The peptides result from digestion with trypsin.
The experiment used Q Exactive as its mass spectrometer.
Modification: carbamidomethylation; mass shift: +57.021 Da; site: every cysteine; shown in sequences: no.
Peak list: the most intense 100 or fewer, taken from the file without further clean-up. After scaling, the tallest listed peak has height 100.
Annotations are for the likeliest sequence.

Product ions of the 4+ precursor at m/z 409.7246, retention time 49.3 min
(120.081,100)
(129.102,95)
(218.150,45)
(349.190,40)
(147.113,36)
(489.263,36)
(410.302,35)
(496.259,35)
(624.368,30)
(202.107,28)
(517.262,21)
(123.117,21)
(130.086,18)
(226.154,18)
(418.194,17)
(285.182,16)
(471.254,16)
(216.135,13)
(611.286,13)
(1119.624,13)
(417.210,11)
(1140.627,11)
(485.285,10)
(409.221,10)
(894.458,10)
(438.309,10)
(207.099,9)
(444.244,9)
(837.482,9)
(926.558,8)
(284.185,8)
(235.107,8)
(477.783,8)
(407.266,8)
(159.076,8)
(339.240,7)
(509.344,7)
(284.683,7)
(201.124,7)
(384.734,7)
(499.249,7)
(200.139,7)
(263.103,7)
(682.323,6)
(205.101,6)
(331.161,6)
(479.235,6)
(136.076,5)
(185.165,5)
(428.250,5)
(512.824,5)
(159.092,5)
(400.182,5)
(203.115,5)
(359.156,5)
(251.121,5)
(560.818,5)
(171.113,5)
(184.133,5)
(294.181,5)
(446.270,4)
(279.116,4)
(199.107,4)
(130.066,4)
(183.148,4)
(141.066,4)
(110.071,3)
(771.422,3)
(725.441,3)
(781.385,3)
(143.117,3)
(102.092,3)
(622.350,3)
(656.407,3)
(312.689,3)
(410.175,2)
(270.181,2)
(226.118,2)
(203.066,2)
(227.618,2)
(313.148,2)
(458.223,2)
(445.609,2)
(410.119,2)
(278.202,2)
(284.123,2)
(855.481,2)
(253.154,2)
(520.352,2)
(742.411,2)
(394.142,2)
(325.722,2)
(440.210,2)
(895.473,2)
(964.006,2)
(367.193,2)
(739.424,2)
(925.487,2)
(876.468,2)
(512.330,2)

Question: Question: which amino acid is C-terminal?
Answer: K, lysine.

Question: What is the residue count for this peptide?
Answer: Residues: 15.

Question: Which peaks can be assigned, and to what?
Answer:
m/z 120.081: F immonium
m/z 129.102: y1-H2O
m/z 130.086: y1-NH3
m/z 143.117: VA-CO internal
m/z 147.113: y1
m/z 171.113: VA internal
m/z 199.107: b2-NH3
m/z 200.139: y2-H2O
m/z 201.124: y2-NH3
m/z 203.066: DS internal
m/z 216.135: b2
m/z 218.150: y2
m/z 226.154: PK internal
m/z 235.107: DF-CO internal
m/z 251.121: FM-CO internal
m/z 263.103: DF internal
m/z 279.116: FM internal
m/z 313.148: b3-H2O
m/z 331.161: b3
m/z 339.240: PKL internal
m/z 349.190: y3
m/z 394.142: DFM internal
m/z 400.182: b4-H2O
m/z 418.194: b4
m/z 428.250: b8²⁺
m/z 438.309: VPKL internal
m/z 477.783: b9²⁺
m/z 479.235: y4-NH3
m/z 489.263: a5
m/z 496.259: y4
m/z 499.249: b5-H2O
m/z 509.344: PKLVA internal
m/z 517.262: b5
m/z 611.286: y5
m/z 624.368: PKLVAD internal
m/z 682.323: y6
m/z 742.411: b7
m/z 781.385: y7
m/z 837.482: b8-H2O
m/z 876.468: y8-H2O
m/z 1119.624: y10
m/z 1140.627: b11

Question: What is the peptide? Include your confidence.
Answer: SKDSVPKLVADFMAK
Confidence in the match: very high
Other candidates: none close

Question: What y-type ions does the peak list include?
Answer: y1, y2, y3, y4, y5, y6, y7 and y10.

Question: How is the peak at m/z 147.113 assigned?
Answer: Ion y1 is the peak at m/z 147.113: the last residue (K), charge 1+.

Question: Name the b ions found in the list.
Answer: b2, b3, b4, b5, b7, b8, b9 and b11.